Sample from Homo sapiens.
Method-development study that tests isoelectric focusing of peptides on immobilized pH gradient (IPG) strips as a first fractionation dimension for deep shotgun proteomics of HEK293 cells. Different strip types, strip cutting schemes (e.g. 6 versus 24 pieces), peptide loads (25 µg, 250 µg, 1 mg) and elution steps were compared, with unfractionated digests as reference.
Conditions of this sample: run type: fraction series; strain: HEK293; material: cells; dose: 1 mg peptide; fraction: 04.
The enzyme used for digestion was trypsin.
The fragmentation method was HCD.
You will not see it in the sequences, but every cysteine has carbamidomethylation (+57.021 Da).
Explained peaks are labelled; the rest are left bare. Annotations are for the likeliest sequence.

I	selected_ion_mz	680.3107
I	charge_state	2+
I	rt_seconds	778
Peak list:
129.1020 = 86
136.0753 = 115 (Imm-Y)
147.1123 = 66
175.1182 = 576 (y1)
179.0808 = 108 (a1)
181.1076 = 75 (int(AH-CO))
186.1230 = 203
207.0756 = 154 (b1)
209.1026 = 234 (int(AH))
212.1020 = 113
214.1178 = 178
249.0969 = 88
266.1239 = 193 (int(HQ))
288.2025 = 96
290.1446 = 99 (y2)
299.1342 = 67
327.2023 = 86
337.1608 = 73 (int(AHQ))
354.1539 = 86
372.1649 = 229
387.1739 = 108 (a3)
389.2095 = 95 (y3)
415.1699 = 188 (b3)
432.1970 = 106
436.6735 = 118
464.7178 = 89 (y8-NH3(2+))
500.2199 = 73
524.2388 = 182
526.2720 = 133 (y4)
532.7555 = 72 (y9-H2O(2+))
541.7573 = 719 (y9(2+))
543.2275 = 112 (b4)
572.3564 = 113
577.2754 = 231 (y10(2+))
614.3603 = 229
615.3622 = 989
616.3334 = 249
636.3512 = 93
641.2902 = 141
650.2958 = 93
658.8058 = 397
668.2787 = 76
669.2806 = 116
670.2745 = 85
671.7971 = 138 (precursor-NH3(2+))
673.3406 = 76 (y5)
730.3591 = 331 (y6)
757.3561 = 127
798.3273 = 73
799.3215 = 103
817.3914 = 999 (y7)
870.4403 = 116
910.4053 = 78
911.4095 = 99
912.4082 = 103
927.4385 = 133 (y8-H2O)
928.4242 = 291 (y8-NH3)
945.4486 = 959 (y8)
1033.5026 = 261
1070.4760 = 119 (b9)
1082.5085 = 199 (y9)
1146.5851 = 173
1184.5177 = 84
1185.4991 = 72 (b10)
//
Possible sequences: {"(carb)-YAHQSGFHVDR": "99%"}
Modifications: carbamylation on the N-terminus
Chemical formula: C59H82N20O18
Matched intensity: 55%
Bond coverage: 10 of 10
Source protein: Isoleucine--tRNA ligase, cytoplasmic (IARS1, P41252)
Protein positions: 71-81
Organism: Homo sapiens
Measured neutral mass: 1358.607 Da
Order taken from the database: none